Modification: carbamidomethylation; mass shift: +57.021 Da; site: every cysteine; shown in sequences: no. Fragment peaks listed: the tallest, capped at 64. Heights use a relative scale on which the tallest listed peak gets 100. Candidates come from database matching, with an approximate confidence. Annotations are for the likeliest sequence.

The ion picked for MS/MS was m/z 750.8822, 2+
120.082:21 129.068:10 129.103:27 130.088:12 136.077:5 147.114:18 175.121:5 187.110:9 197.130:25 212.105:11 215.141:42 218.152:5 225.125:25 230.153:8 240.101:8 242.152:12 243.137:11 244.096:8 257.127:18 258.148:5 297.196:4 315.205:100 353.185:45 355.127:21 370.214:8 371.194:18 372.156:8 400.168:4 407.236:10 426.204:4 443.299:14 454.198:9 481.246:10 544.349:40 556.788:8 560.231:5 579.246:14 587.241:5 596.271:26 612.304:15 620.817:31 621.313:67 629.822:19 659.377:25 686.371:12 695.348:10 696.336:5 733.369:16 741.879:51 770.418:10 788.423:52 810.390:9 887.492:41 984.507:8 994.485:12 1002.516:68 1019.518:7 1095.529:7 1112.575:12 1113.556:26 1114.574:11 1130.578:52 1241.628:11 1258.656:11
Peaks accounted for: 147.114 -> y1 +K | 218.152 -> y2 +A | 315.205 -> y3 +P | 443.299 -> y4 +K | 544.349 -> y5 +T | 659.377 -> y6 +D | 788.423 -> y7 +E | 887.492 -> y8 +V | 1002.516 -> y9 +D | 1130.578 -> y10 +Q | 629.822 -> y11^2 +Q | 686.371 -> y12^2 +L | 243.137 -> b2 +EL | 371.194 -> b3 +Q | 129.103 -> y1-H2O | 130.088 -> y1-NH3 | 297.196 -> y3-H2O | 770.418 -> y7-H2O | 984.507 -> y9-H2O | 1112.575 -> y10-H2O | 1113.556 -> y10-NH3 | 556.788 -> y10-H2O^2 | 620.817 -> y11-H2O^2 | 621.313 -> y11-NH3^2 | 225.125 -> b2-H2O | 353.185 -> b3-H2O | 481.246 -> b4-H2O | 596.271 -> b5-H2O | 695.348 -> b6-H2O | 215.141 -> a2 | 741.879 -> p-H2O^2 | 230.153 -> int(TK) | 242.152 -> int(LQ) | 244.096 -> int(QD) | 257.127 -> int(QQ) | 370.214 -> int(LQQ) | 372.156 -> int(QQD)
Putative peptide: ELQQDVEDTKPAK
Chance of being right: 0.99
Close rivals: nothing close
Chemical formula: C63H105N17O25
Mass error: +2.1 ppm
From protein: GRAM domain-containing protein 2B (GRAMD2B, Q96HH9)
Protein's organism: Homo sapiens
Measured neutral mass: 1499.750 Da

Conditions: Source species: Homo sapiens. The fragments were produced by HCD.